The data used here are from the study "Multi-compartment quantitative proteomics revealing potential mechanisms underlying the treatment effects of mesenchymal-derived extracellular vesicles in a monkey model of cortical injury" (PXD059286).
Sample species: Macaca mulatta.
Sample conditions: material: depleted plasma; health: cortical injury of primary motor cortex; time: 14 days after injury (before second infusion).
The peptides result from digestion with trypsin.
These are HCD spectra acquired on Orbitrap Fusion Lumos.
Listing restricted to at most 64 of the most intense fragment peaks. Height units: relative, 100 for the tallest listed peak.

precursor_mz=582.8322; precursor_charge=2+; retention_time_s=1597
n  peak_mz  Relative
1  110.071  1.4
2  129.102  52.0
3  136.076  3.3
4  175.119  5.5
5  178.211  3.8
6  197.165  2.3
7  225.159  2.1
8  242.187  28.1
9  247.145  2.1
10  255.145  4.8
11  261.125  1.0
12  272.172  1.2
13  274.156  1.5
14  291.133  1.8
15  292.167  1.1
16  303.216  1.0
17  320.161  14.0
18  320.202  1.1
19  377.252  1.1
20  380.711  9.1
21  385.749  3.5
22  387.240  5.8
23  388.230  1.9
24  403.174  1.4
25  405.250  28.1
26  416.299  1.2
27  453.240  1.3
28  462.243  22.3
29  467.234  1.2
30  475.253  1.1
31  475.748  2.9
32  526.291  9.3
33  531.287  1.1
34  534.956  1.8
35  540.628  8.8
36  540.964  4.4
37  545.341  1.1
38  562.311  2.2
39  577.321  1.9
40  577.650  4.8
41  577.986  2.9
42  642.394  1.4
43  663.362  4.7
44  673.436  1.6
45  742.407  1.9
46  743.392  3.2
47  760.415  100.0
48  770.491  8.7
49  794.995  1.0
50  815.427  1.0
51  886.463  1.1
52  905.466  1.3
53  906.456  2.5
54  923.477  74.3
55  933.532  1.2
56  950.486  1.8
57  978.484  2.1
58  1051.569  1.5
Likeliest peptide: LKYPTC(cam)VKR 0.99
Modifications: carbamidomethylation on C6
Formula: C52H89N15O13S
Mass error: +1.2 ppm
Intensity explained: 68%
Stretches of unproven order: C6-V7
Fragment ions: 175.12 [y1+], 303.22 [y2+], 562.31 [y4+], 663.36 [y5+], 760.42 [y6+], 380.71 [y6++], 923.48 [y7+], 462.24 [y7++], 1051.57 [y8+], 526.29 [y8++], 242.19 [b2+], 405.25 [b3+], 742.41 [y6-H2O+], 743.39 [y6-NH3+], 905.47 [y7-H2O+], 906.46 [y7-NH3+], 453.24 [y7-H2O++], 225.16 [b2-NH3+], 387.24 [b3-H2O+], 377.25 [a3+], 261.13 [YP internal], 292.17 [KY internal], 136.08 [Imm-Y]